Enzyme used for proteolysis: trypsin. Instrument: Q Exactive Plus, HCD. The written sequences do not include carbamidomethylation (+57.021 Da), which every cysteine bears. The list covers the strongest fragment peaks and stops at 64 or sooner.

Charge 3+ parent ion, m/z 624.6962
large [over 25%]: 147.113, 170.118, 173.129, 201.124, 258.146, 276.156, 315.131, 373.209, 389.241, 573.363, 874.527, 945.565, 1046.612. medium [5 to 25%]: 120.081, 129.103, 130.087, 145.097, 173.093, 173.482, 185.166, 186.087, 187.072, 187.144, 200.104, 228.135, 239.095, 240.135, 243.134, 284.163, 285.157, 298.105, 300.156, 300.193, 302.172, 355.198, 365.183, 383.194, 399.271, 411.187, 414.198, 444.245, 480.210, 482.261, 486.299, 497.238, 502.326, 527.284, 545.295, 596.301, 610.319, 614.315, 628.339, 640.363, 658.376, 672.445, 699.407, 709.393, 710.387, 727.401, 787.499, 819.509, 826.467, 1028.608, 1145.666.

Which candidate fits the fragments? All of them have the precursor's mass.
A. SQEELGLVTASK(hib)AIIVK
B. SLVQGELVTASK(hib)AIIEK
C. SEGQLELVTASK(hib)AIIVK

Final answer: B, SLVQGELVTASK(hib)AIIEK.

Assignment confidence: high
Assignments:
m/z 129.103: y1-H2O
m/z 130.087: y1-NH3
m/z 145.097: int. TA-CO
m/z 147.113: y1
m/z 173.093: int. TA
m/z 173.129: a2
m/z 186.087: int. QG
m/z 187.072: int. GE
m/z 201.124: b2
m/z 228.135: int. VQ
m/z 243.134: int. EL
m/z 258.146: y2-H2O
m/z 276.156: y2
m/z 284.163: int. SK(hib)-H2O
m/z 285.157: int. VQG
m/z 300.156: int. GEL
m/z 300.193: b3
m/z 302.172: int. SK(hib)
m/z 315.131: int. QGE
m/z 355.198: int. ASK(hib)-H2O
m/z 373.209: int. ASK(hib)
m/z 389.241: y3
m/z 414.198: int. VQGE
m/z 444.245: int. ASK(hib)A
m/z 502.326: y4
m/z 573.363: y5
m/z 596.301: b6-H2O
m/z 614.315: b6
m/z 699.407: a7
m/z 709.393: b7-H2O
m/z 727.401: b7
m/z 787.499: y6
m/z 826.467: b8
m/z 874.527: y7
m/z 945.565: y8
m/z 1028.608: y9-H2O
m/z 1046.612: y9